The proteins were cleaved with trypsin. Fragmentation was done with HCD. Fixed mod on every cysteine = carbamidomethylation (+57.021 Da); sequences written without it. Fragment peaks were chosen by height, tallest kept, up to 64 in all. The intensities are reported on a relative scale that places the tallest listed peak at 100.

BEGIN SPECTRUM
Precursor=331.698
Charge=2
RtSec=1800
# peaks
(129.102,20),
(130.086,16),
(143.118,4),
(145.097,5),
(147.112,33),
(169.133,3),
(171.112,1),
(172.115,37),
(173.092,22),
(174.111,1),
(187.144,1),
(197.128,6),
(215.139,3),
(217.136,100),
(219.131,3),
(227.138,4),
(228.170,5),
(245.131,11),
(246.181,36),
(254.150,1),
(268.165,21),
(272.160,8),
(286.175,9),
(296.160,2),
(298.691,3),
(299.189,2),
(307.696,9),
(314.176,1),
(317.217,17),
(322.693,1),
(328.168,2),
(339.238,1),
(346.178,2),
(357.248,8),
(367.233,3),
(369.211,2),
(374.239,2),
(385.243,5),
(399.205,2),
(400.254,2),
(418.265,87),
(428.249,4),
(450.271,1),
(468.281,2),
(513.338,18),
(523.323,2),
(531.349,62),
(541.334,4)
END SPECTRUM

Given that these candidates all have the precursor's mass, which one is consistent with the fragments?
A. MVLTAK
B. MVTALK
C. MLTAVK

The answer is C, MLTAVK. Matched ions (b and y): 2 for A, 2 for B and 7 for C.

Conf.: 99%
Peaks accounted for: 147.11 is y1, 246.18 is y2, 317.22 is y3, 418.27 is y4, 531.35 is y5, 245.13 is b2, 346.18 is b3, 129.10 is y1-H2O, 130.09 is y1-NH3, 228.17 is y2-H2O, 400.25 is y4-H2O, 513.34 is y5-H2O, 328.17 is b3-H2O, 399.21 is b4-H2O, 217.14 is a2, 322.69 is precursor-H2O++, 143.12 is int. AV-CO, 145.10 is int. TA-CO, 171.11 is int. AV, 173.09 is int. TA, 187.14 is int. LT-CO, 197.13 is int. LT-H2O, 215.14 is int. LT, 254.15 is int. TAV-H2O, 268.17 is int. LTA-H2O, 272.16 is int. TAV, 286.18 is int. LTA, 385.24 is int. LTAV